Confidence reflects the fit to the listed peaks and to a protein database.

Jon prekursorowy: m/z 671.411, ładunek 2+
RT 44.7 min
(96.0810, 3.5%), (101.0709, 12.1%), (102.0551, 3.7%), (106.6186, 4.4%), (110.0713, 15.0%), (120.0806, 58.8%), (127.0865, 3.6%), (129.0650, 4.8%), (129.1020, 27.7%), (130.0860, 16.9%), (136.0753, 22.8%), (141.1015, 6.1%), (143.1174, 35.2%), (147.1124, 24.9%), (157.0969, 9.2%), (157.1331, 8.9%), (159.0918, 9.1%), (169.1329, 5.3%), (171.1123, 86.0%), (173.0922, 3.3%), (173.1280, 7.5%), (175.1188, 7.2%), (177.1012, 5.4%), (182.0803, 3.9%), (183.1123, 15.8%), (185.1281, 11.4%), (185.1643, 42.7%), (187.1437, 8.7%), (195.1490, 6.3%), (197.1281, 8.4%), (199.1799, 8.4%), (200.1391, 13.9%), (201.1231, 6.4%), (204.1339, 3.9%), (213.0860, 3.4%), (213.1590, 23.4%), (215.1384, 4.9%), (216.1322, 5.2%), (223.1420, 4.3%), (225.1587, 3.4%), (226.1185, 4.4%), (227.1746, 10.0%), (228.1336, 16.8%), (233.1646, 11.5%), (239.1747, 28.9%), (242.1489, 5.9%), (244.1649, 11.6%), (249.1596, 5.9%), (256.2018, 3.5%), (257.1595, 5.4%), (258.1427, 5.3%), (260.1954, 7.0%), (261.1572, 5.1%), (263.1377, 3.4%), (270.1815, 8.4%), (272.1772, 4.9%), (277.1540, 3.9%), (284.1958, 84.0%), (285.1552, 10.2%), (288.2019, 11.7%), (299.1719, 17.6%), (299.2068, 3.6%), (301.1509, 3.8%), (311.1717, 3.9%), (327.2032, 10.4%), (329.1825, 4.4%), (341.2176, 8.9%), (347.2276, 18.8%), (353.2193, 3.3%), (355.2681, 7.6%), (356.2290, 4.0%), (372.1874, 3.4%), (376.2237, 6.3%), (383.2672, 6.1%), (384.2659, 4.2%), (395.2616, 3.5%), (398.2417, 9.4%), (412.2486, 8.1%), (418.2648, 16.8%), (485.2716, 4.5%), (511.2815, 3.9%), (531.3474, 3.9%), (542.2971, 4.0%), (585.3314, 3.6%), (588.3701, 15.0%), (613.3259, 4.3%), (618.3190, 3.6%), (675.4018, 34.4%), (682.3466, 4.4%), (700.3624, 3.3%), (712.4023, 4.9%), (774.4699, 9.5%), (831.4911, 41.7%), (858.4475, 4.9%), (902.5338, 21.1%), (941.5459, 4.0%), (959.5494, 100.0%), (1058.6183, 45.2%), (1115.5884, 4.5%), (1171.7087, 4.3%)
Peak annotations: int(GA-CO) at 101.0709, int(GA) at 129.0650, y1-H2O+ at 129.1020, y1-NH3+ at 130.0860, a2+ at 143.1174, y1+ at 147.1124, int(VG) at 157.0969, int(AI-CO) at 157.1331, b2+ at 171.1123, int(SI-CO) at 173.1280, int(SI-H2O) at 183.1123, int(AI) at 185.1281, int(IV-CO) at 185.1643, int(SI) at 201.1231, int(IV) at 213.1590, int(VGA) at 228.1336, int(GLA) at 242.1489, a3+ at 256.2018, int(SGL) at 258.1427, y2+ at 260.1954, int(IVG) at 270.1815, b3+ at 284.1958, int(VGAG) at 285.1552, int(GVSG) at 301.1509, int(SGLA) at 329.1825, int(AIVG) at 341.2176, y3+ at 347.2276, a4+ at 355.2681, b4+ at 383.2672, y4+ at 418.2648, y5+ at 531.3474, y6+ at 588.3701, y7+ at 675.4018, y8+ at 774.4699, y9+ at 831.4911, y10+ at 902.5338, y11-H2O+ at 941.5459, y11+ at 959.5494, y12+ at 1058.6183, y13+ at 1171.7087
Assignment: VAIVGAGVSGLASIK
Confidence: 99%
Modified residues: none
Chemical formula: C60H108N16O18
Calculated mass: 1340.8028 Da
Bond coverage: 13 of 14
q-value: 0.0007
Neutral mass: 1340.807 Da
Order not fixed by the main ion series: V1-A2

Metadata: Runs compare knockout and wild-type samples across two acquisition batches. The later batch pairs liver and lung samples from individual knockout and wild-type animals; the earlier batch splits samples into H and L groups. Sample details: genotype: wild type; material: lung. Proteins were proteolysed with trypsin. Method used for fragmentation: HCD.